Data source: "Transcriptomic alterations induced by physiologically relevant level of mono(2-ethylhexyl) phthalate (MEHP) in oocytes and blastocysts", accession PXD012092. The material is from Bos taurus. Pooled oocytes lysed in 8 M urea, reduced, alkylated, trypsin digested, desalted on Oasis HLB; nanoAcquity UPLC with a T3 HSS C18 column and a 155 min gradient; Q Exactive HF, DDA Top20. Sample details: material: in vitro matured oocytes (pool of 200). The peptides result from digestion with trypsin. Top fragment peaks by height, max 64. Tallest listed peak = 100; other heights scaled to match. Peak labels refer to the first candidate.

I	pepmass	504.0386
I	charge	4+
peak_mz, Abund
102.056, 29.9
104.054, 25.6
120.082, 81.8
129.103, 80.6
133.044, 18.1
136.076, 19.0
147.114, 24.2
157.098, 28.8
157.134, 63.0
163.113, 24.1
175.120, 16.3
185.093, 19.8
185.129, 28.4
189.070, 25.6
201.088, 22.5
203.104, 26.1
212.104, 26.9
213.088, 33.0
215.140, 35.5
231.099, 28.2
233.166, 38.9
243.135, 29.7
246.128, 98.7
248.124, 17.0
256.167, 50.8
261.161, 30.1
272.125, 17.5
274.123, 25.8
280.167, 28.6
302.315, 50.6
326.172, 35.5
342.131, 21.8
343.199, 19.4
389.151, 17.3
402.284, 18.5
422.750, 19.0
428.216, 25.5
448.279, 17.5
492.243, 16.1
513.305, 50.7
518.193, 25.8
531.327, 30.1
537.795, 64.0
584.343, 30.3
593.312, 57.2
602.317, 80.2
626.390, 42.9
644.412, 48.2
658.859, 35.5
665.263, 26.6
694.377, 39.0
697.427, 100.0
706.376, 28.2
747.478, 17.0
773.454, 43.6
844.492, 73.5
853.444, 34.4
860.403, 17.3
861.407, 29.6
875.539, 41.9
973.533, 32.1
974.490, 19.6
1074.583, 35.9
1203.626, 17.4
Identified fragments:
102.056: immonium E
129.103: y1-H2O
147.114: y1
256.167: int(ALA)
272.125: int(AEA)
402.284: y3
422.750: y7 2+
513.305: b5
531.327: y4
537.795: y9 2+
593.312: y10-H2O 2+
602.317: y10 2+
626.390: b6
644.412: y5
658.859: y11 2+
694.377: y12 2+
697.427: b7
773.454: y6
844.492: y7
973.533: y8
1074.583: y9
1203.626: y10
Proposed sequence: LKAEALAIETEAELERVK 0.99
Mods: none | Monoisotopic mass: 2012.1154 Da | Share of listed intensity explained: 44% | Source protein: Major vault protein (MVP, Q3SYU9) | Observed mass: 2012.125 Da | Order taken from the database: L1-A5, R16-V17